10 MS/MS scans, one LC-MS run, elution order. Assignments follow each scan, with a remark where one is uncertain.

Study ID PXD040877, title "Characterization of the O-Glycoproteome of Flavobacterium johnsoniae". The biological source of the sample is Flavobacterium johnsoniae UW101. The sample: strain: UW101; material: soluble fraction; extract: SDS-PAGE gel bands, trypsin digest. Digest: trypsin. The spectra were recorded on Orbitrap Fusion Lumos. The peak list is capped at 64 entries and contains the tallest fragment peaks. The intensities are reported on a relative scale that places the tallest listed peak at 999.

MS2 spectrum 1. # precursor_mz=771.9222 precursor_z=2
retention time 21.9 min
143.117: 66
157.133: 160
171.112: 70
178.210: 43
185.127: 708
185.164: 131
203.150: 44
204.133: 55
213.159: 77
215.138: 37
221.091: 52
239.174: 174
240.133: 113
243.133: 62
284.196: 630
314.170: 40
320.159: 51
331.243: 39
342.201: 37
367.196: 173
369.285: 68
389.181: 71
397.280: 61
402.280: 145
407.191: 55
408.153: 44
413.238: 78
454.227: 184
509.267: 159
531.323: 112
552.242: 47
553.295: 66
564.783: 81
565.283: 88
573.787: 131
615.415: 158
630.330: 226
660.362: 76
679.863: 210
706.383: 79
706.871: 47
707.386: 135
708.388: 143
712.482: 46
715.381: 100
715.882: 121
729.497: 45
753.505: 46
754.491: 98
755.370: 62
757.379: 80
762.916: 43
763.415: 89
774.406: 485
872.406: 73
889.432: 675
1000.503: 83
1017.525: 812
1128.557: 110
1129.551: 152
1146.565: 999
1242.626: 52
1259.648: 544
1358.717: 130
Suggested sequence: IAVIEKDNEEAKR(me2)
Estimated confidence: likely, 75%
Next best: IAVIEKDNEEAK(me2)R - long shot, 10%
Neutral mass: 1541.830 Da
Marked peaks (top candidate): y9 1146.565, y8 1017.525, b2 185.127, y7 889.432, b3 284.196, y10 1259.648, y6 774.406, y10++ 630.330, y11++ 679.863, a2 157.133, y8++ 509.267, y9-NH3 1129.551, y3 402.280, y9++ 573.787, internal VI-CO 185.164, y11 1358.717, y12++ isotope 715.882, y4 531.323, y9-H2O 1128.557, y12++ 715.381, prec-NH3++ 763.415, y9-H2O++ isotope 565.283, y8-NH3 1000.503, y9-H2O++ 564.783, y6-NH3 757.379, y12-H2O++ 706.383, internal AVIE 413.238, internal VI 213.159, y5 660.362, y7-NH3 872.406, internal AV 171.112, a4 369.285, internal AV-CO 143.117, internal IE 243.133, b4 397.280, y10-NH3 1242.626, y12-NH3++ 706.871, y1 203.150, prec-H2O++ 762.916, y2 331.243, internal IE-CO 215.138, internal VIE 342.201

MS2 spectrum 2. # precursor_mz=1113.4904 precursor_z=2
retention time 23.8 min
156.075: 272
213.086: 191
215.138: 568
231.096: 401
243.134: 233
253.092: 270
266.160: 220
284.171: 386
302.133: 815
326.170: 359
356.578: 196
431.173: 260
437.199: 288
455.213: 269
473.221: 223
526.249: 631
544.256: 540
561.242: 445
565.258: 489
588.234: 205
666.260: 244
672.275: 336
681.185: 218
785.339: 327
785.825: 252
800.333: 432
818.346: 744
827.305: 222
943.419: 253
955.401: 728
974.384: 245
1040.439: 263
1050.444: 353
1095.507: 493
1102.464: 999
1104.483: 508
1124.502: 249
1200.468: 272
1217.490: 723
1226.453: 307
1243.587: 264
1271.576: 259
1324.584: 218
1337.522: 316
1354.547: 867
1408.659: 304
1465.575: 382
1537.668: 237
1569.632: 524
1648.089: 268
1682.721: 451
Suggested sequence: ELTEALSQHDFHEQNM(diox)HK
Estimated confidence: very likely, 85%
Next best: something else - long shot, 15%
Formula: C93H140N28O34S; Neutral mass: 2224.966 Da
Marked peaks: y8 1102.464, y10 1354.547, internal TEA 302.133, y6 818.346, y7 955.401, y9 1217.490, b5-H2O 526.249, a2 215.138, b5 544.256, y12 1569.632, prec-H2O++ 1104.483, y13 1682.721, y4 561.242, y6-H2O 800.333, internal TE 231.096, y2 284.171, y11-NH3 1465.575, b3-H2O 326.170, y5-NH3 672.275, y10-NH3 1337.522, b12 1408.659, y9-NH3 1200.468, internal HD 253.092, b4-H2O 455.213, a11 1243.587, b17++ 1040.439, b11 1271.576, b10 1124.502, b13 1537.668, b2 243.134, b4 473.221, y2-H2O 266.160, internal TE-H2O 213.086

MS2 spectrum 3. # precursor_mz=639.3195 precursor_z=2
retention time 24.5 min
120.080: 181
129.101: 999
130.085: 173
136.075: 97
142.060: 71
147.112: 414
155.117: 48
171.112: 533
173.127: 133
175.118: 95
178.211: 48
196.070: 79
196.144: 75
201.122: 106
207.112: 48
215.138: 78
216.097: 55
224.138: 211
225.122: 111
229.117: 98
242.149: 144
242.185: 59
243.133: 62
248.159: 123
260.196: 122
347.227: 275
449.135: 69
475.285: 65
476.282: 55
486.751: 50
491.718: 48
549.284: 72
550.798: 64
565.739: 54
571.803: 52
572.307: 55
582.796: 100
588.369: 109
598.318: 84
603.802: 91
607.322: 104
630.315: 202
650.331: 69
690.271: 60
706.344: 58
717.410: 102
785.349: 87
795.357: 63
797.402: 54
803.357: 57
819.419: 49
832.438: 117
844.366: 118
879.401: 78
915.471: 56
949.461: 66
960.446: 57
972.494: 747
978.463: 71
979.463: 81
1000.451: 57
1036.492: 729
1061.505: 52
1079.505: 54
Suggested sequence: (ac)-AKGM(ox)DELQSLK
Estimated confidence: very likely, 85%
Next best: something else - long shot, 15%
Formula: C53H92N14O20S; Neutral mass: 1276.624 Da
Marked peaks: y1-H2O 129.101, y9-CH4SO 972.494, y9 1036.492, y1 147.112, y3 347.227, b2-H2O 224.138, prec-H2O++ 630.315, y1-NH3 130.085, b2 242.149, y2 260.196, y7 832.438, b2-NH3 225.122, y5 588.369, prec-CH4SO++ 607.322, y6 717.410, y10++ 582.796, b7-H2O 785.349, y8 979.463, internal GM(ox)DE 449.135, y4 475.285, y10-CH4SO++ 550.798, b6 690.271, y2-H2O 242.185, b7 803.357, y8-CH4SO 915.471

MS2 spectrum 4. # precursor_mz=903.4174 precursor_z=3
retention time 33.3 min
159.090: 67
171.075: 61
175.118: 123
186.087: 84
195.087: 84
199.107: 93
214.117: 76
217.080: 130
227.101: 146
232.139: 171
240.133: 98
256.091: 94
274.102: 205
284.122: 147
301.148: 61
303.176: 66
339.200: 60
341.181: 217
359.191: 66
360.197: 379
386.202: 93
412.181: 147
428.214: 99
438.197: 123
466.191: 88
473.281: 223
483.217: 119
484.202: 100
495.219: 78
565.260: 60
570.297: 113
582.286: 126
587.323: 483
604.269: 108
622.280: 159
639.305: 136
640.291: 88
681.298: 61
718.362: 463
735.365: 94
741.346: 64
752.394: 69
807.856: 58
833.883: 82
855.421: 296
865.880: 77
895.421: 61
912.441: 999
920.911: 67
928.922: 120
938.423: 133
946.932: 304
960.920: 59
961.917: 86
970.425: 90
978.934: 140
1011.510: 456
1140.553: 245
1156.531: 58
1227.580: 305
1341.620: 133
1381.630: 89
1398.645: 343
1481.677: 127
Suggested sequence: no peptide assigned
Neutral mass: 2707.230 Da

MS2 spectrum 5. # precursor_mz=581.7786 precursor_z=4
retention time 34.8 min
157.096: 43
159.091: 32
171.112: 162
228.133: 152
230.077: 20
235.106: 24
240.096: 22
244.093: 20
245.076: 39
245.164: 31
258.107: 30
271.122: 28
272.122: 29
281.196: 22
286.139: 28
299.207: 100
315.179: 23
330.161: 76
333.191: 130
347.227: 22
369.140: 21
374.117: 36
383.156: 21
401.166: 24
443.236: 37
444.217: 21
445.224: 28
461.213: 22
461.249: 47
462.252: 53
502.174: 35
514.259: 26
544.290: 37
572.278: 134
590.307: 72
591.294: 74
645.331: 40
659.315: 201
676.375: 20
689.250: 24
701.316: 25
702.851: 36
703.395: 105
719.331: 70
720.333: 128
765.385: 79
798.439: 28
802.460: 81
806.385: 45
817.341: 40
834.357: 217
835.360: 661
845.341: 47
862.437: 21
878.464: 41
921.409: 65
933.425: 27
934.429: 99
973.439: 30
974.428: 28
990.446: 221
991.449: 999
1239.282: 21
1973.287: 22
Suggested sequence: MRLE(me)DFDNDEDKVIQDSLK
Estimated confidence: very likely, 90%
Next best: none
Formula: C98H158N26O37S; Neutral mass: 2323.085 Da
Marked peaks: b5 659.315, y6 703.395, y7 802.460, b5++ 330.161, y5 590.307, b7 921.409, y4 462.252, b6 806.385, y11++ 645.331, b4 544.290, b2-NH3 271.122, y4-NH3 445.224, b7++ 461.213, y3 347.227

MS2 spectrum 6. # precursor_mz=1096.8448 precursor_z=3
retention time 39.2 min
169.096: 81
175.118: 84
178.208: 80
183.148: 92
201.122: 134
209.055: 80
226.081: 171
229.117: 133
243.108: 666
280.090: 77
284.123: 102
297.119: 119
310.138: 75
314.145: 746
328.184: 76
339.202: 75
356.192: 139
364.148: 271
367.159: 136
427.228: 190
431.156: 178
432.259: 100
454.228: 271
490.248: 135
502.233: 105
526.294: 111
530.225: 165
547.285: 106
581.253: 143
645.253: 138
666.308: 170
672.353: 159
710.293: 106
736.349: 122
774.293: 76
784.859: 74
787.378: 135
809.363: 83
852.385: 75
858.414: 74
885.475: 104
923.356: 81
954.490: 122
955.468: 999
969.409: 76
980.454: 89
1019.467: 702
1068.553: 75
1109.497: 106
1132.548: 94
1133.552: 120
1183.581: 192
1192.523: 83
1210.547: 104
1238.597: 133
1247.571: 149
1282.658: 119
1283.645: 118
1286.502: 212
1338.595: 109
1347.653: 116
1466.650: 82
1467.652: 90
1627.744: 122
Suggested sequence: NQAIVW(ox)HDETQGATFDIVDIPADM(ox)VDEVK
Estimated confidence: likely, 65%
Next best: NQAIVWH(ox)DETQGATFDIVDIPADM(ox)VDEVK - long shot, 10%; something else - long shot, 25%
Neutral mass: 3287.513 Da
Marked peaks (top candidate): y9-CH4SO 955.468, b3 314.145, y9 1019.467, b2 243.108, internal TFD 364.148, y11-CH4SO 1183.581, b4 427.228, internal PADM(ox) 431.156, b2-NH3 226.081, internal PADM(ox)V 530.225, y6-CH4SO 672.353, y11 1247.571, internal PADM(ox)VD 645.253, y7-CH4SO 787.378, y4 490.248, y6 736.349, y10 isotope 1133.552, b3-NH3 297.119, b5 526.294, b11 1338.595, b9 1109.497, b10 1210.547, internal PAD 284.123, y10 1132.548, b13 isotope 1467.652, b8 980.454, b10-H2O 1192.523, b13 1466.650, internal DIV 328.184, y10-CH4SO 1068.553, y8-CH4SO 858.414

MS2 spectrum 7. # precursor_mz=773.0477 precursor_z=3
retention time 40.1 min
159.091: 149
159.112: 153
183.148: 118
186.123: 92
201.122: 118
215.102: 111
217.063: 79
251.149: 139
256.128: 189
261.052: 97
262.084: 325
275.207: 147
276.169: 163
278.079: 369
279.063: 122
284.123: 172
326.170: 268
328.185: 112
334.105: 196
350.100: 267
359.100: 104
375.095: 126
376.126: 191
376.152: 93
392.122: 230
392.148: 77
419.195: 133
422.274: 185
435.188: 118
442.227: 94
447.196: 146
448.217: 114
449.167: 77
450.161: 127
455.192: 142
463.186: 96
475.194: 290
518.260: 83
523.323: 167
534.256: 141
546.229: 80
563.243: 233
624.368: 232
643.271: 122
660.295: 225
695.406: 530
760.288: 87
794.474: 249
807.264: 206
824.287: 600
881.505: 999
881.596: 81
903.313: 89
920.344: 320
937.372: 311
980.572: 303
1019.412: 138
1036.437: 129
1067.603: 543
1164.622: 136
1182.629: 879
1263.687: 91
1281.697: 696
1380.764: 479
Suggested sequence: M(ox)NNVAM(diox)DIVVDSVSVATTFKK
Estimated confidence: very likely, 85%
Next best: something else - long shot, 15%
Formula: C98H165N25O35S2; Neutral mass: 2316.121 Da
Marked peaks: y8 881.505, y11 1182.629, y12 1281.697, b7 824.287, y10 1067.603, y6 695.406, y13 1380.764, b2 262.084, b8-NH3 920.344, b8 937.372, y9 980.572, b4 475.194, internal AM(diox)D 350.100, y7 794.474, y5 624.368, b7-NH3 807.264, b3 376.126, y3 422.274, y4 523.323, internal FK 276.169, y2 275.207, a4 447.196, b9-NH3 1019.412, y11-H2O 1164.622, b9 1036.437, internal M(diox)D 279.063, internal DIV 328.185, internal VD 215.102, b3-NH3 359.100, internal AM(diox)DI 463.186, y12-H2O 1263.687, b7-CH4SO 760.288, b5 546.229, internal VAM(diox)D 449.167, internal M(diox)DI 392.148

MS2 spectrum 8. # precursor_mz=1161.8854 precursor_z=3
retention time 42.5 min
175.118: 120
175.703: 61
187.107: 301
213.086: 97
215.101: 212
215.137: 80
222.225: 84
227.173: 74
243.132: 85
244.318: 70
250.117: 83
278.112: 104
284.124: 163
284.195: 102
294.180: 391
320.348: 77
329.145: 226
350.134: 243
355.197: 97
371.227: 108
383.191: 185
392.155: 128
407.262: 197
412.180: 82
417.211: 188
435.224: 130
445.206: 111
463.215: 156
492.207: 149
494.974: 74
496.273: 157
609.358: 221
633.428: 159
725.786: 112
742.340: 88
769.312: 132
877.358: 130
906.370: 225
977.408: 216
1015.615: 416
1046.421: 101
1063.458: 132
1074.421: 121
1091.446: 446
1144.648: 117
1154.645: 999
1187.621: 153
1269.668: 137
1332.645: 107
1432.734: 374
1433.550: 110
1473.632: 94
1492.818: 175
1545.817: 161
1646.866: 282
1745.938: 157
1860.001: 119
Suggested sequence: DVNYNYHANPDM(ox)YYLTGYKEPDAVLLLFK selected as M+1
Estimated confidence: near certain, 98%
Next best: none
Formula: C162H232N36O48S; Neutral mass: 3482.634 Da (M+1 peak)
Marked peaks: b9 1091.446, y9 1015.615, y2 294.180, a2 187.107, b3 329.145, b7 906.370, internal PDAVLL 609.358, b8 977.408, b2 215.101, y3 407.262, internal PDAV 383.191, y13 1492.818, internal PDA 284.124, y5 633.428, internal PDAVL 496.273, b4 492.207, a9 1063.458, b6 769.312, internal YLTG 435.224, internal NYN 392.155, b9-NH3 1074.421, y10 1144.648, b12++ 725.786, b12-NH3 1433.550, internal NY 278.112, internal AVL 284.195, internal PD 213.086, internal KEP 355.197, b25-NH3++ 1473.632, internal NY-CO 250.117, internal LT 215.137, internal LL 227.173

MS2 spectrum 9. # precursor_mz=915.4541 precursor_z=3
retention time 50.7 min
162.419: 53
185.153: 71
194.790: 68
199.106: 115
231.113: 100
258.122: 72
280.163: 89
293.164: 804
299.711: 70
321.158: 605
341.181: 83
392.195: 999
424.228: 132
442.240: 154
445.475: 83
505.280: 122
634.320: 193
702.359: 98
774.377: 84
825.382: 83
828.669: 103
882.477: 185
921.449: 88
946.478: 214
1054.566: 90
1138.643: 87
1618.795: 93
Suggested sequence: (+26)-FFALEGTFTSPTVTTATPFM(ox)IHTGK
Estimated confidence: toss-up, 40%
Next best: something else - toss-up, 60%
Neutral mass: 2743.340 Da
Marked peaks: b3 392.195, a2 293.164, b2 321.158, y8 946.478, b5 634.320, y8-CH4SO 882.477, y4 442.240, y4-H2O 424.228, b4 505.280, internal PT 199.106, y6 702.359, y10-CH4SO 1054.566, b8-H2O 921.449, b7-H2O 774.377

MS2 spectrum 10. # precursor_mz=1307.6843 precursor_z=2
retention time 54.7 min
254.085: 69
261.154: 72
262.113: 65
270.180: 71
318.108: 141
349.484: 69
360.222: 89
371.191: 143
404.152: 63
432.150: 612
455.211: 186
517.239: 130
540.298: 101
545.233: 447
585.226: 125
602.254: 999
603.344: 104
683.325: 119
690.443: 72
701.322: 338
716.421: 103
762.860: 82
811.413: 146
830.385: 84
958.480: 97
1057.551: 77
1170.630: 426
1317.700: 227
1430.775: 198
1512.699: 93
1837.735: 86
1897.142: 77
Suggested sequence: GN(-nh3)YNLGVLEQIIFPEIDIDKVNK
Estimated confidence: likely, 65%
Next best: GNYN(-nh3)LGVLEQIIFPEIDIDKVNK - long shot, 5%; something else - long shot, 30%
Neutral mass: 2613.354 Da
Marked peaks (top candidate): b6 602.254, b4 432.150, b5 545.233, y10 1170.630, b7 701.322, y11 1317.700, y12 1430.775, internal PEID 455.211, internal LEQ 371.191, b3 318.108, a5 517.239, b6-NH3 585.226, internal PEIDID 683.325, y5 603.344, y6 716.421, y3 360.222, y2 261.154, internal LGV 270.180, a4 404.152